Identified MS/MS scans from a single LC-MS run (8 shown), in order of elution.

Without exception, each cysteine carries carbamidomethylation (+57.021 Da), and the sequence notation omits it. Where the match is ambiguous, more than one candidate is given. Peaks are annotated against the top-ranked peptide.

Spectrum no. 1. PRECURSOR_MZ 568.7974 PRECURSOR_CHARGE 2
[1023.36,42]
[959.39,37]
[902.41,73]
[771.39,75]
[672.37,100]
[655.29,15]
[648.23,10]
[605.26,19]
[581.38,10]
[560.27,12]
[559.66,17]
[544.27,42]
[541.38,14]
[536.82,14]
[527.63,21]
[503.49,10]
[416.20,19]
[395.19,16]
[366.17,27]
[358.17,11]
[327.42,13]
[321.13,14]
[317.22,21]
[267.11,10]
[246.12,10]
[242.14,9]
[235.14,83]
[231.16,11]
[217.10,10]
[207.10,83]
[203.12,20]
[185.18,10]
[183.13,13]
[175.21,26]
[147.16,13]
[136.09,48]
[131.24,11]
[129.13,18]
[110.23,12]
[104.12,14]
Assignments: M immonium = 104.12, Y immonium = 136.09, y1 = 175.21, a2 = 207.10, b2-H2O = 217.10, b2 = 235.14, y2 = 246.12, y3 = 317.22, b3 = 366.17, y4 = 416.20, y5 = 544.27, precursor-H2O²⁺ = 559.66, y6 = 672.37, y7 = 771.39, y8 = 902.41
Shortlist:
  AYMVQQVAAR [0.99]
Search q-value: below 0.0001; Precursor neutral mass: 1135.580 Da

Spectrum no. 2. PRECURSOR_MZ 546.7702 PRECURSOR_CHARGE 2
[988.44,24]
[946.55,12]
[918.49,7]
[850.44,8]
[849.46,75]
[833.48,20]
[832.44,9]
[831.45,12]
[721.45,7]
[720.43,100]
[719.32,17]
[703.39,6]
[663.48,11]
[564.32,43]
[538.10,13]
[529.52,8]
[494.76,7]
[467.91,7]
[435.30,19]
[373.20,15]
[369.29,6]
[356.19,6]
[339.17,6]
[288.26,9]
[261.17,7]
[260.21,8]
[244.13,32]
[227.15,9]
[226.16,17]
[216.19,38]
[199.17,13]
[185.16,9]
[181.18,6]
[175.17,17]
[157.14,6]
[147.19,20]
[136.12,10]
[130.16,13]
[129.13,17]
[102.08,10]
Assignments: y1-H2O = 157.14, y1 = 175.17, a2 = 216.19, b2-H2O = 226.16, b2 = 244.13, y2 = 288.26, b3-NH3 = 356.19, b3 = 373.20, y3 = 435.30, precursor-H2O²⁺ = 538.10, y4 = 564.32, y5 = 663.48, y6-NH3 = 703.39, y6 = 720.43, y6 isotope = 721.45, y7-H2O = 831.45, y7 = 849.46, y7 isotope = 850.44, b8 = 918.49
Shortlist:
  NEEGVEFIR [0.99]
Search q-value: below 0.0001; Taxon: Salmonella phage; Precursor neutral mass: 1091.526 Da

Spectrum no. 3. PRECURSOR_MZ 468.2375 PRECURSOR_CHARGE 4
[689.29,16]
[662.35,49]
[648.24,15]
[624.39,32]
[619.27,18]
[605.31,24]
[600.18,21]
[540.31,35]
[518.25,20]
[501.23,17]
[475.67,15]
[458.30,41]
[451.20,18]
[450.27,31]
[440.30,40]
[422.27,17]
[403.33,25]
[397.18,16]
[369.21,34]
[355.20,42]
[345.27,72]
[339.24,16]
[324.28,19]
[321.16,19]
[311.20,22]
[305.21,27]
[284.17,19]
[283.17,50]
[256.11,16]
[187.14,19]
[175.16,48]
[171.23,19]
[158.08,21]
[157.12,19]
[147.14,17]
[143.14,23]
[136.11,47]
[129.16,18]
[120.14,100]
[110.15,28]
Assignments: H immonium = 110.15, F immonium = 120.14, y1-H2O = 157.12, y1-NH3 = 158.08, y1 = 175.16, y3 = 345.27, y4-H2O = 440.30, y4 = 458.30, b8²⁺ = 475.67, b9²⁺ = 540.31, y5 = 605.31, b11-H2O²⁺ = 624.39
Shortlist:
  M[Oxidation]TIEHHGQEVSFIGLR [0.90]
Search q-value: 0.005; Taxon: Salmonella phage; Precursor neutral mass: 1868.921 Da

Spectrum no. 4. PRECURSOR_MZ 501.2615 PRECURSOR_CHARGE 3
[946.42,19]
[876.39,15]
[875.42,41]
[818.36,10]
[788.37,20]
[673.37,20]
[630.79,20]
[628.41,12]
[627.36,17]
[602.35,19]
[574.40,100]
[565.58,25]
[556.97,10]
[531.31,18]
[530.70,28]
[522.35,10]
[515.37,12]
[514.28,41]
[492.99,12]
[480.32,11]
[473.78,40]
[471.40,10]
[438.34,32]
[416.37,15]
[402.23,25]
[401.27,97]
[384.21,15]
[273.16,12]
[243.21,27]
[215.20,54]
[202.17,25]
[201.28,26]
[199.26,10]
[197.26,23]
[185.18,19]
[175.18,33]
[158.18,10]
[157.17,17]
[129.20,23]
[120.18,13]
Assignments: y1-H2O = 157.17, y1 = 175.18, y3²⁺ = 201.28, y3-NH3 = 384.21, y3 = 401.27, y3 isotope = 402.23, b7²⁺ = 438.34, b4 = 471.40, y4 = 514.28, y4 isotope = 515.37, y5 = 627.36, b7 = 875.42, b7 isotope = 876.39
Shortlist:
  DNKLQM[Oxidation]ELIPER [0.90]
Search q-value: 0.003; Precursor neutral mass: 1500.763 Da

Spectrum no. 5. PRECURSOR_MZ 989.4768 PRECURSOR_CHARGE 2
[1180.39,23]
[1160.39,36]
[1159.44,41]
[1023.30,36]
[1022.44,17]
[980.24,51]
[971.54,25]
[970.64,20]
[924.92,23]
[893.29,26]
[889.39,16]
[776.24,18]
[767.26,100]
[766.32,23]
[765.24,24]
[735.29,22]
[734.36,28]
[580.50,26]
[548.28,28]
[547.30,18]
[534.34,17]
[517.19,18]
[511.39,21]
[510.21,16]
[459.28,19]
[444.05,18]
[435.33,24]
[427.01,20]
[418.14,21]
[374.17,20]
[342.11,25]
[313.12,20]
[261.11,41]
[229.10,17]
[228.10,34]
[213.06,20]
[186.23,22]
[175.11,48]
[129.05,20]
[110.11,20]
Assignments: y1 = 175.11, b2 = 186.23, y3-NH3 = 418.14, y3 = 435.33, y4 = 534.34, y6 = 776.24, y7 = 889.39, precursor-H2O²⁺ = 980.24, y9 = 1180.39
Shortlist:
  GQIQENQYQLNQVMER [0.99]
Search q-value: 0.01; Precursor neutral mass: 1976.939 Da

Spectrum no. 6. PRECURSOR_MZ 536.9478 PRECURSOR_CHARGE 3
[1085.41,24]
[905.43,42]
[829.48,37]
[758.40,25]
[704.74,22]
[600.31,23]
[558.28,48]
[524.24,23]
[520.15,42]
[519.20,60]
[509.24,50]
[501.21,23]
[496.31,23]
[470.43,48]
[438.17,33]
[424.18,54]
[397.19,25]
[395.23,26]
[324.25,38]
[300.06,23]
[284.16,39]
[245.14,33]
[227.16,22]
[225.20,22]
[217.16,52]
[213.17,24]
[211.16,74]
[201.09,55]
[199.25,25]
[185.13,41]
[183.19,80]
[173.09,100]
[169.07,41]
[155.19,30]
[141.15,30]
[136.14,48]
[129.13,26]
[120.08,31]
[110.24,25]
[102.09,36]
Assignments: H immonium = 110.24, y1-H2O = 129.13, a2 = 173.09, y3²⁺ = 199.25, b2 = 201.09, y2 = 284.16, y3 = 397.19, y11³⁺ = 438.17, y12³⁺ = 470.43, y4 = 496.31, b5 = 524.24, y10²⁺ = 600.31, y12²⁺ = 704.74, y9 = 1085.41
Shortlist:
  AEPLIAEMEEVIHK [0.90]
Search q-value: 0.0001; Precursor neutral mass: 1607.822 Da

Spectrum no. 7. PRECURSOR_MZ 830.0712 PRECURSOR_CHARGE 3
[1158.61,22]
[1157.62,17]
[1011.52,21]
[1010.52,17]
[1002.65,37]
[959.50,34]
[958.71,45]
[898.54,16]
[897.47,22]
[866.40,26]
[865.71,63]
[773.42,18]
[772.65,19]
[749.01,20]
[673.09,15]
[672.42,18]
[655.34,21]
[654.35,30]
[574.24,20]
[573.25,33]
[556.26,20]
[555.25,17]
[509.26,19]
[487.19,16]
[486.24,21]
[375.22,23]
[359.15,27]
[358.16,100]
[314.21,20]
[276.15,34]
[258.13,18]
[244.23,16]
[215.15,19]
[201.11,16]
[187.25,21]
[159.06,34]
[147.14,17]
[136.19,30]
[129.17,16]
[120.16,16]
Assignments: F immonium = 120.16, y1-H2O = 129.17, y1 = 147.14, W immonium = 159.06, y2-H2O = 258.13, y2 = 276.15, b3 = 358.16, b3 isotope = 359.15, b4 = 486.24, b5-H2O = 555.25, b5-NH3 = 556.26, b5 or b10²⁺ = 573.25, y6 = 654.35, y11²⁺ = 672.42, y13²⁺ = 772.65, y15²⁺ = 865.71, y8 = 897.47, y8 isotope = 898.54, y16²⁺ = 958.71, y9 = 1010.52, y10 = 1157.62
Shortlist:
  [Gln->pyro-Glu]-QVM[Oxidation]QSWADAEWFLSRPPLAEK [0.99]
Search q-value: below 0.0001; Precursor neutral mass: 2487.192 Da

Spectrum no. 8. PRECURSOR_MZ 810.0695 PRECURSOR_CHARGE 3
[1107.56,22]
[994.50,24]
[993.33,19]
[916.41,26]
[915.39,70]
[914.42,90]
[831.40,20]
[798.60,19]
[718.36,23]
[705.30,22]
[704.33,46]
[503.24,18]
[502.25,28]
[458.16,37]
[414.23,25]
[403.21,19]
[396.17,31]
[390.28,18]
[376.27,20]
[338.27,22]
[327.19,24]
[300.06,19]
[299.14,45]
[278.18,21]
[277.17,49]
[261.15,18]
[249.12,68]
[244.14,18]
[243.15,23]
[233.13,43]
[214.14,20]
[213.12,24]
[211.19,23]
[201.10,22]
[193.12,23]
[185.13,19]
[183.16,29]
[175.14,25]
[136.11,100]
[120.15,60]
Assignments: F immonium = 120.15, Y immonium = 136.11, y1 = 175.14, a2 = 249.12, b2 = 277.17, b3 = 376.27, y4 = 502.25, y6 = 704.33, y6 isotope = 705.30, b7 or y12²⁺ = 718.36, y8 = 914.42, b10 = 1107.56
Shortlist:
  LYVAGDVFQNIFM[Oxidation]PISDNVNR [0.90]
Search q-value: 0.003; Precursor neutral mass: 2427.187 Da

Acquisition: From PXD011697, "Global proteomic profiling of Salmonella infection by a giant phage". The material is from Salmonella phage SPN3US. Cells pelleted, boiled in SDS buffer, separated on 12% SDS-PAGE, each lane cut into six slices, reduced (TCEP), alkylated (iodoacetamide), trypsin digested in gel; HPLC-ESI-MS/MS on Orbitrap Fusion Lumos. Sample conditions: material: cells; medium: M9CA medium with glucose. enzyme=trypsin. Tandem mass spectra were obtained on Orbitrap Fusion Lumos. Fragment masses are of low resolution, good to about 0.5 m/z.